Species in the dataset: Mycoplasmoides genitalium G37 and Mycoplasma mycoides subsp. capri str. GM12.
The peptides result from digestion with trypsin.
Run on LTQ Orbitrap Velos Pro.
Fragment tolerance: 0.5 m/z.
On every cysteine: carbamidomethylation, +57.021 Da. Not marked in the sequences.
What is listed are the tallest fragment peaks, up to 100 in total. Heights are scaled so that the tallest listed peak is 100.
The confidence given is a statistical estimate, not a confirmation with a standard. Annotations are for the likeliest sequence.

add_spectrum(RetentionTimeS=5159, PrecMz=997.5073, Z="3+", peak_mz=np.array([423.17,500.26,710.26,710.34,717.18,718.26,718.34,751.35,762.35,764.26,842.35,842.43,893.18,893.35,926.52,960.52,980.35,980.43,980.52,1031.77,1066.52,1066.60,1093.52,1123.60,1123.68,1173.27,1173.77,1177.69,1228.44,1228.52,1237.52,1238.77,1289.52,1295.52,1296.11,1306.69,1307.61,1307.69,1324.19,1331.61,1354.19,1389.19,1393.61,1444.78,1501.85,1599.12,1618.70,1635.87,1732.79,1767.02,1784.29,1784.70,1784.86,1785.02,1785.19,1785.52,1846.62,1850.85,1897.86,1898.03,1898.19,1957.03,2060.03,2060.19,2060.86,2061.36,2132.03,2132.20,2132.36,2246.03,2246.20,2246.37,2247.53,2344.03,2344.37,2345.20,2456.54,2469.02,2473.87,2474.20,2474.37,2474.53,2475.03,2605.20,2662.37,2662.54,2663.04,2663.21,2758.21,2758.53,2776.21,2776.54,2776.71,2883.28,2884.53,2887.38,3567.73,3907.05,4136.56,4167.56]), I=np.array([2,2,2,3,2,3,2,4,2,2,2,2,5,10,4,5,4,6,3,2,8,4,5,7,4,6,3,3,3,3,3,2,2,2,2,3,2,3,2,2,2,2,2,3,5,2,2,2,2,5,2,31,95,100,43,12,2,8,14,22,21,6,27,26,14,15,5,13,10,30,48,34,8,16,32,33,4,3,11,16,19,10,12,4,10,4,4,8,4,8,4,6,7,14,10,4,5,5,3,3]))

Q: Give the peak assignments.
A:
y13++	751.35
y16++	893.35
y25+++	926.52
y19++	1066.52
b10	1093.52
y20++	1123.60
y21++	1173.27
y22-H2O++	1228.52
y11	1307.69
y24++	1331.61
y25++	1389.19
y12	1444.78
y13	1501.85
y16-H2O	1767.02
y16	1785.02
y17	1898.03
y19	2132.20
y20	2246.20
y22	2474.37
y23	2605.20
y24	2662.37
y25	2776.54

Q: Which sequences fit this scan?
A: LTNGMEVNAYIPGEGHNLQEHSVVLIR (prob. 99%)

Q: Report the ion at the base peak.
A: That peak, m/z 1785.02, is y16: the last 16 residues (PGEGHNLQEHSVVLIR), charge 1+.

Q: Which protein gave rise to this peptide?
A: Small ribosomal subunit protein uS12 (rpsL, Q8VMU2, Mycoplasma mycoides), residues 70 to 96.